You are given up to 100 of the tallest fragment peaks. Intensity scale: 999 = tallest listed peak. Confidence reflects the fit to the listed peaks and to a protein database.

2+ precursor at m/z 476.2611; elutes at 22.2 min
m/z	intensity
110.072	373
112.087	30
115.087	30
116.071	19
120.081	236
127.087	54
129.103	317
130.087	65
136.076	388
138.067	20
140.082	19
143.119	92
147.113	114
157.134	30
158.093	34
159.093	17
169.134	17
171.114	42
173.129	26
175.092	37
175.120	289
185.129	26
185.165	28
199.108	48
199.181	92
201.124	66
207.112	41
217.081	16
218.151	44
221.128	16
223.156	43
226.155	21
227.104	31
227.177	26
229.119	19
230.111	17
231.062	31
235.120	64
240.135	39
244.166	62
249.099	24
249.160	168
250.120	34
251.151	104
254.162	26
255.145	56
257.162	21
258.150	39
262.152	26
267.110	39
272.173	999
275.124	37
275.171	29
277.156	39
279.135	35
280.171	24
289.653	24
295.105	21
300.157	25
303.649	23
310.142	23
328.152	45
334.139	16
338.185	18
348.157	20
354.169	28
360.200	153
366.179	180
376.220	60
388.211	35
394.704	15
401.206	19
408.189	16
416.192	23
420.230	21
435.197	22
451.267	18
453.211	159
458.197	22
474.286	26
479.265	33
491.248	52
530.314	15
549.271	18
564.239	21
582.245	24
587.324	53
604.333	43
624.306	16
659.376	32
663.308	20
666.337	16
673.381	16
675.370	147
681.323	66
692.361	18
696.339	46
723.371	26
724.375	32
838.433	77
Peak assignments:
129.103 y1-H2O
130.087 y1-NH3
136.076 imm. Y
147.113 y1
249.160 a2
257.162 y2-H2O
275.171 y2
277.156 b2
338.185 y6²⁺
376.220 y3
491.248 y4
604.333 y5
675.370 y6
838.433 y7
Shortlist:
* IYAIDTQK [0.99]
Precursor mass error: +0.4 ppm | Intensity explained: 24% | Bonds covered: 7 of 7 | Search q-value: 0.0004

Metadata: The protein sample was treated with trypsin for digestion. Dissociation method: HCD.